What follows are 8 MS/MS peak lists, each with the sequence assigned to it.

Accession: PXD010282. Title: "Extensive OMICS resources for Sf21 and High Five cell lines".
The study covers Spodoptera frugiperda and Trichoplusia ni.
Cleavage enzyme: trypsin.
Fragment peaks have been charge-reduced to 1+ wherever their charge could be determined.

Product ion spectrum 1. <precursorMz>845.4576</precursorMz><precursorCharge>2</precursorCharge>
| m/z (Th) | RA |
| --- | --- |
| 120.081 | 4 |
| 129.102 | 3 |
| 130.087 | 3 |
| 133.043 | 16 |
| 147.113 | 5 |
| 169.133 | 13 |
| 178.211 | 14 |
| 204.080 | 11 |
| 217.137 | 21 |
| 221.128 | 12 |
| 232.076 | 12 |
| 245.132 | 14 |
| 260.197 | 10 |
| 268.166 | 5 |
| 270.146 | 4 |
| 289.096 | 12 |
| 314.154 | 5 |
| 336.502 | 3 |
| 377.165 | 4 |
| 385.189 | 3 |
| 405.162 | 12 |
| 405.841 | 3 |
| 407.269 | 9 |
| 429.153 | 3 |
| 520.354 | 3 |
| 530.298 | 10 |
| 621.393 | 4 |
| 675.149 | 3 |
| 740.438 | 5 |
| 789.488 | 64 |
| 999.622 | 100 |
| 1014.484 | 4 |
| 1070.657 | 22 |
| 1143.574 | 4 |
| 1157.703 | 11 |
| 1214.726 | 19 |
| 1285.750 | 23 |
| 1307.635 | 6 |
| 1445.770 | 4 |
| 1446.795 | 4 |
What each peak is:
999.622 → y9
789.488 → y7
1285.750 → y13
1070.657 → y10
217.137 → a2
1214.726 → y12
133.043 → imm C(cam)
245.132 → b2
289.096 → C(cam)AG internal
232.076 → C(cam)A internal
405.162 → b3
204.080 → C(cam)A-CO internal
1157.703 → y11
530.298 → PATLF internal
260.197 → y2
407.269 → y3
147.113 → y1
1445.770 → y14
120.081 → imm F
377.165 → a3
270.146 → PAT internal
621.393 → y5
520.354 → y4
129.102 → y1-H2O
130.087 → y1-NH3
Putative IDs:
#1 LMC(cam)AGSAPLPATLFLK, 99%
PTMs: carbamidomethylation on C3; Molecular formula: C77H128N18O20S2; Observed mass: 1688.901 Da

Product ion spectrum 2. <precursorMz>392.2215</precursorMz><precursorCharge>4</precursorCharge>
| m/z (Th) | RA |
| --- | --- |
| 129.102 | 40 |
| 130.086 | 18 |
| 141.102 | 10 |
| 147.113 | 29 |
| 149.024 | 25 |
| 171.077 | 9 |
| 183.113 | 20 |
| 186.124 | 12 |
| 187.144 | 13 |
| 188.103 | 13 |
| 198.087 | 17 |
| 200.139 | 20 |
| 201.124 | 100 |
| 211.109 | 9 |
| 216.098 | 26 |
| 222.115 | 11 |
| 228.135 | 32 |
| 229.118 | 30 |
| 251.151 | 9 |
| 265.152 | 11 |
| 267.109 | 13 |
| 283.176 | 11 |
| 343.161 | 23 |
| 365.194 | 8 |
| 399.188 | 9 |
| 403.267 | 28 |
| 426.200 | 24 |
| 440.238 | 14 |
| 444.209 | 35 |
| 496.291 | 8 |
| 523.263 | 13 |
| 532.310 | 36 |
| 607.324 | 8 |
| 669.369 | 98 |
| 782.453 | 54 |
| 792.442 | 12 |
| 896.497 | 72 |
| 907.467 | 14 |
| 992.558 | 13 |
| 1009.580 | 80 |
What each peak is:
201.124 → a2
669.369 → y6
1009.580 → y9
896.497 → y8
782.453 → y7
129.102 → y1-H2O
532.310 → y5
444.209 → b4
228.135 → LN internal
229.118 → b2
147.113 → y1
403.267 → y4
216.098 → NT internal
426.200 → b4-H2O
343.161 → b3
200.139 → LN-CO internal
130.086 → y1-NH3
198.087 → NT-H2O internal
440.238 → y8-NH3 2+
267.109 → HE internal
992.558 → y9-NH3
188.103 → NT-CO internal
186.124 → GK internal
251.151 → LH internal
211.109 → b2-H2O
496.291 → y9-H2O 2+
365.194 → NLH internal
Putative IDs:
#1 DLNTILNLHEAGKK, 99%
PTMs: none; Molecular formula: C68H116N20O22; Observed mass: 1564.857 Da

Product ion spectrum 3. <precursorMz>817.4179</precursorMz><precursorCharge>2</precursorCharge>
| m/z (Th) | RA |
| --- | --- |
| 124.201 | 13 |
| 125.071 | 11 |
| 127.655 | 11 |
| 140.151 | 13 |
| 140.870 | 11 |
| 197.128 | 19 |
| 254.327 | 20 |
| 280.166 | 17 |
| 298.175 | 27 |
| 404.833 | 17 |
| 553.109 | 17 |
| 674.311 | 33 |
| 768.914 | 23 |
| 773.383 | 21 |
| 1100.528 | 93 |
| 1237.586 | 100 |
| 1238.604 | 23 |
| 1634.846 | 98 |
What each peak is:
1237.586 → y11
1100.528 → y10
674.311 → y6
298.175 → b3
773.383 → y7
197.128 → b2
280.166 → b3-H2O
Putative IDs:
#1 PVTVHNNVVSGPEER, 90%
PTMs: none; Molecular formula: C69H112N22O24; Observed mass: 1632.821 Da

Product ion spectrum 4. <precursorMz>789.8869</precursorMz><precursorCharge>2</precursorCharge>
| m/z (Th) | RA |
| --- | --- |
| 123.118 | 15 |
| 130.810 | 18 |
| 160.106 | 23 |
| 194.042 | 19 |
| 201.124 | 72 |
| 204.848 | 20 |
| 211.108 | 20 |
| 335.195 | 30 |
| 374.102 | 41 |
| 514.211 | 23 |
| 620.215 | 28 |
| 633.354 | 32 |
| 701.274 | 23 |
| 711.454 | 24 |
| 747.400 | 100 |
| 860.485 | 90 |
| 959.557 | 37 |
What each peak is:
747.400 → y8
860.485 → y9
201.124 → a2
959.557 → y10
633.354 → y7
335.195 → y3
620.215 → b5
701.274 → b6-H2O
211.108 → b2-H2O
Putative IDs:
#1 EVEDM(ox)VINAGGLSTK, 90%
PTMs: oxidation on M5; Molecular formula: C65H111N17O26S; Observed mass: 1577.759 Da

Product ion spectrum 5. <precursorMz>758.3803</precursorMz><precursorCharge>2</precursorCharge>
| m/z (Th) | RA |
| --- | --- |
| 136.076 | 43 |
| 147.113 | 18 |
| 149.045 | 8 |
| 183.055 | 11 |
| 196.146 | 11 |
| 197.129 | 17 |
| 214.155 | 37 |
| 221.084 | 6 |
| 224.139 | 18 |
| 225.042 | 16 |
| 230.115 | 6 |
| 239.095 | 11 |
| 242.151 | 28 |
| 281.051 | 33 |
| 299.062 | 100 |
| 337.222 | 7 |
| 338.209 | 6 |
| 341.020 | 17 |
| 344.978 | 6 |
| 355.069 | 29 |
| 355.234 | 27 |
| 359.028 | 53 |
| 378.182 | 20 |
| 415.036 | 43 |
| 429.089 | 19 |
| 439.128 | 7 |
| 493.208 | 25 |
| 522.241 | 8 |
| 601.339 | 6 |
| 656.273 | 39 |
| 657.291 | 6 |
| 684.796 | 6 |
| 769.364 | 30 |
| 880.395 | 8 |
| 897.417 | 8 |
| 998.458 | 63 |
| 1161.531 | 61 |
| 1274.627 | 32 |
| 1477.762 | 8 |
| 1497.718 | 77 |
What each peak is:
998.458 → y8
1161.531 → y9
136.076 → imm Y
656.273 → y5
214.155 → a2
1274.627 → y10
769.364 → y6
242.151 → b2
355.234 → b3
493.208 → y4
378.182 → y3
147.113 → y1
224.139 → b2-H2O
897.417 → y7
880.395 → y7-NH3
439.128 → YDC(cam) internal
337.222 → b3-H2O
230.115 → TQ internal
601.339 → b5-H2O
338.209 → b3-NH3
Putative IDs:
#1 QLLYTQIYDC(cam)AK, 99%
PTMs: carbamidomethylation on C10; Molecular formula: C68H106N16O21S; Observed mass: 1514.746 Da

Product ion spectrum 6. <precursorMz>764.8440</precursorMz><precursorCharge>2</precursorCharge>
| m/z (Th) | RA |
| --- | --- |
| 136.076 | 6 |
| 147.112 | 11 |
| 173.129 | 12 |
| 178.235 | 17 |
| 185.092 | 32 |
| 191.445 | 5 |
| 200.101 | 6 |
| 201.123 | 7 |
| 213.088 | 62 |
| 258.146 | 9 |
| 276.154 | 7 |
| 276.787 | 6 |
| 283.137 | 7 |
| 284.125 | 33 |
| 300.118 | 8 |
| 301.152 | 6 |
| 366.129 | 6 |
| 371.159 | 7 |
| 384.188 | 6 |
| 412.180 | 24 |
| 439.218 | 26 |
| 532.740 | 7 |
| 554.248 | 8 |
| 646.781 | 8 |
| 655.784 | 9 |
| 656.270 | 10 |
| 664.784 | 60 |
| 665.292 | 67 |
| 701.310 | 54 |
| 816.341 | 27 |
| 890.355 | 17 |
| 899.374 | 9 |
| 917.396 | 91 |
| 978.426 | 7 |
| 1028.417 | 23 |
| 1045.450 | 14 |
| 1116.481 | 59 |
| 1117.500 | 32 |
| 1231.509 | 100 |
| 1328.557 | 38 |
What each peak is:
1231.509 → y10
917.396 → y7
665.292 → y11 2+ 13C
213.088 → PD internal
664.784 → y11 2+
1116.481 → y9
701.310 → y5
1328.557 → y11
284.125 → PDA internal
185.092 → SP internal
816.341 → y6
439.218 → y3
412.180 → PDAQ internal
1028.417 → y8-NH3
1045.450 → y8
173.129 → a2
147.112 → y1
656.270 → y11-NH3 2+
899.374 → y7-H2O
655.784 → y11-H2O 2+
258.146 → y2-H2O
554.248 → y4
300.118 → SPD internal
201.123 → b2
276.154 → y2
136.076 → imm Y
200.101 → AQ internal
301.152 → AQT internal
Putative IDs:
#1 LSPDAQTDFDYEK, 99%
PTMs: none; Molecular formula: C67H97N15O26; Observed mass: 1527.673 Da

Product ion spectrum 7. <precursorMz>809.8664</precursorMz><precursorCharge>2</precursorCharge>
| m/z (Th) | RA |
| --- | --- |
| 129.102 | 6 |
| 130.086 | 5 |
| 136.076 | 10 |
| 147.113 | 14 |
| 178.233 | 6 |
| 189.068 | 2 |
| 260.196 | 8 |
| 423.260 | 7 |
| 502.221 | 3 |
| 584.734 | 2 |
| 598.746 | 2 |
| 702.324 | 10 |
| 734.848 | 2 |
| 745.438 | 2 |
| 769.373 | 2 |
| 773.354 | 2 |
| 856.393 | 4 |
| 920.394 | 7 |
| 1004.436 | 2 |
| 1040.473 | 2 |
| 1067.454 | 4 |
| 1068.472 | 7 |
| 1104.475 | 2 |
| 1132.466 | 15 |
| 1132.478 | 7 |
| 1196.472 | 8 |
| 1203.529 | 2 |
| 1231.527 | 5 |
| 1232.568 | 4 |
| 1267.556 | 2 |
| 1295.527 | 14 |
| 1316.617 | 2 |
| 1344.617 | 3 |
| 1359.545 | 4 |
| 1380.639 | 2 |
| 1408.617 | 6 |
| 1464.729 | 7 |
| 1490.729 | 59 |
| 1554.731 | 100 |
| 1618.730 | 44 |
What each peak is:
1618.730 → precursor
147.113 → y1
136.076 → imm Y
702.324 → b6
260.196 → y2
1196.472 → b10
920.394 → b8
1132.478 → b10-CH4SO
423.260 → y3
129.102 → y1-H2O
1408.617 → b12-CH4SO
130.086 → y1-NH3
856.393 → b8-CH4SO
1359.545 → b11
773.354 → b7
598.746 → b10 2+
189.068 → b2
Putative IDs:
#1 GMLREDAM(ox)M(ox)EYLK, 99%
PTMs: oxidation on M8 and oxidation on M9; Molecular formula: C67H111N17O23S3; Observed mass: 1617.718 Da

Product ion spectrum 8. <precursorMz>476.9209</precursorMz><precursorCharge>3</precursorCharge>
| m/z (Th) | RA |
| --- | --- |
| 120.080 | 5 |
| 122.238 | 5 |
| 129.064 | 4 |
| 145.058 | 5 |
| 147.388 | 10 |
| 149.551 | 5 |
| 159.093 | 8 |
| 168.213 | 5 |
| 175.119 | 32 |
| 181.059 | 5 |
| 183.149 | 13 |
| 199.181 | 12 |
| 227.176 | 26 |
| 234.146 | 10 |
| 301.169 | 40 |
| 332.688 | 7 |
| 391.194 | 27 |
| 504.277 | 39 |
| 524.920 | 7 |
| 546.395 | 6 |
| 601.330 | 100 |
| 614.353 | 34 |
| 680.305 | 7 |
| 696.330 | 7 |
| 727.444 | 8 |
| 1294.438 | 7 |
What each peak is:
601.330 → y5
301.169 → y5 2+
504.277 → y4
175.119 → y1
391.194 → y3
159.093 → imm W
Putative IDs:
#1 WEQLTGLPLTDR, 90%
PTMs: none; Molecular formula: C64H101N17O20; Observed mass: 1427.741 Da